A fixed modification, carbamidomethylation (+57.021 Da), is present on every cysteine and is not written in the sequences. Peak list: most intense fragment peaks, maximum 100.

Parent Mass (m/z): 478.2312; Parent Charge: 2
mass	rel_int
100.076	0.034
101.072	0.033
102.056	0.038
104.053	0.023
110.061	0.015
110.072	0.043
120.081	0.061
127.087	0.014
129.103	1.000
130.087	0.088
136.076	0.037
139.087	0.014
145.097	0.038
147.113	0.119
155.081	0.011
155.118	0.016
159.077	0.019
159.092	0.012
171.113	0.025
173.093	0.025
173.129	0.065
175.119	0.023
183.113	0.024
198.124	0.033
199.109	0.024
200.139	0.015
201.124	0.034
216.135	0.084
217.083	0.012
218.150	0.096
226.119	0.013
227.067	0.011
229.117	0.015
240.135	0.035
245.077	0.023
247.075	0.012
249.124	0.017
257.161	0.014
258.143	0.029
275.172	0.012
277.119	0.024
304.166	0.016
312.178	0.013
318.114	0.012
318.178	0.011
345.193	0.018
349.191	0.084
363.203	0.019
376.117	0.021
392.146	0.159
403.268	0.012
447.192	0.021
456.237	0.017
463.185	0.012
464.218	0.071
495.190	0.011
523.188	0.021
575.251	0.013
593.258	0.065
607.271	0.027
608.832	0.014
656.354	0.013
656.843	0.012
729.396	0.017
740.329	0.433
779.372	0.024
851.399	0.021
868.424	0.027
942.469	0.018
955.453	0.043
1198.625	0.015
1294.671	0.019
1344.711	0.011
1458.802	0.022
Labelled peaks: 147.113 -> y1, 218.150 -> y2, 349.191 -> y3, 464.218 -> y4, 593.258 -> y5, 740.329 -> y6, 868.424 -> y7, 216.135 -> b2, 363.203 -> b3, 607.271 -> b5, 129.103 -> y1-18, 130.087 -> y1-17, 200.139 -> y2-18, 201.124 -> y2-17, 447.192 -> y4-17, 575.251 -> y5-18, 851.399 -> y7-17, 198.124 -> b2-18, 199.109 -> b2-17, 345.193 -> b3-18, 955.453 -> precursor, 318.114 -> DMA internal, 376.117 -> EDM internal, 392.146 -> FED internal, 523.188 -> FEDM internal, 102.056 -> imm(E), 104.053 -> imm(M), 120.081 -> imm(F)
Assignment: SKFEDMAK, very strong
Monoisotopic mass: 954.4481 Da | Error: -0.2 ppm | Explained intensity: 74% | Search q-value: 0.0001 | From protein: High mobility group protein B2 (HMGB2, P26583) | Residues: 58-65 | Species: Homo sapiens | Observed mass: 954.448 Da

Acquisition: Biological source: Homo sapiens. The sample: strain: MCF7; material: whole cell lysate; extract: affinity pull-down on immobilised UNC0965 (biotinylated UNC0638). Proteins were subjected to digestion with trypsin. MS/MS acquired on Q Exactive. Peaks come from MaxQuant's processed lists, in which most multiply charged fragments are given as 1+.